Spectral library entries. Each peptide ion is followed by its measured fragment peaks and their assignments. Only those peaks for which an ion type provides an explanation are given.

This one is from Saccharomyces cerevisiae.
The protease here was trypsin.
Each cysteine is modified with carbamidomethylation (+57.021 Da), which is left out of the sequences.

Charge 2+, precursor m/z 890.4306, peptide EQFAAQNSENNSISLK
#1 258.105   9 (b2)
#2 331.124   2 (int NSE)
#3 347.229   22 (y3)
#4 387.169   13 (b3-H2O)
#5 405.172   4 (b3)
#6 448.218   5 (a4)
#7 458.200   20 (b4-H2O)
#8 476.211   5 (b4)
#9 519.258   7 (a5)
#10 529.244   7 (b5-H2O)
#11 547.255   8 (b5)
#12 547.343   9 (y5)
#13 617.314   3 (y11²⁺)
#14 661.385   3 (y6)
#15 675.302   7 (b6)
#16 771.338   3 (b7-H2O)
#17 775.425   18 (y7)
#18 789.350   7 (b7)
#19 825.904   3 (y15²⁺)
#20 904.469   3 (y8)
#21 991.500   8 (y9)
#22 1105.550   7 (y10)
#23 1215.479   3 (b11-H2O)
#24 1233.624   4 (y11)
#25 1505.709   8 (y14-NH3)
#26 1779.852   100 (precursor)
Certainty: 99%

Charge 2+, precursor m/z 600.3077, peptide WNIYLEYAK
#1 218.148   3 (y2)
#2 277.154   3 (int IY)
#3 284.101   7 (b2-NH3)
#4 301.128   26 (b2)
#5 364.147   3 (int EYA)
#6 381.212   27 (y3)
#7 391.196   4 (int NIY)
#8 397.187   3 (b3-NH3)
#9 406.198   12 (int YLE)
#10 414.208   4 (b3)
#11 477.232   7 (int LEYA)
#12 492.244   7 (y4-H2O)
#13 504.278   3 (int NIYL)
#14 510.257   7 (y4)
#15 519.279   7 (int IYLE)
#16 569.256   5 (int YLEY)
#17 591.797   21 (precursor-NH3²⁺)
#18 592.295   27 (precursor-NH3²⁺ 13C)
#19 605.327   4 (y5-H2O)
#20 623.336   43 (y5)
#21 690.358   3 (b5)
#22 786.400   100 (y6)
#23 802.371   7 (b6-NH3)
#24 899.485   45 (y7)
#25 964.457   3 (b7-H2O)
Certainty: 99%

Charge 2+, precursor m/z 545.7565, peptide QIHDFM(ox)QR
#1 303.177   4 (y2)
#2 361.192   3 (b3-H2O)
#3 362.180   15 (b3-NH3)
#4 379.206   5 (b3)
#5 386.215   6 (y3-CH4SO)
#6 450.208   4 (y3)
#7 476.223   7 (b4-H2O)
#8 477.206   17 (b4-NH3)
#9 481.728   8 (y7²⁺)
#10 513.761   6 (precursor-CH4SO²⁺)
#11 533.280   16 (y4-CH4SO)
#12 624.270   3 (b5-NH3)
#13 648.305   35 (y5-CH4SO)
#14 712.304   37 (y5)
#15 785.367   27 (y6-CH4SO)
#16 831.347   7 (y6-H2O)
#17 849.366   100 (y6)
#18 1090.507   80 (precursor)
Certainty: 99%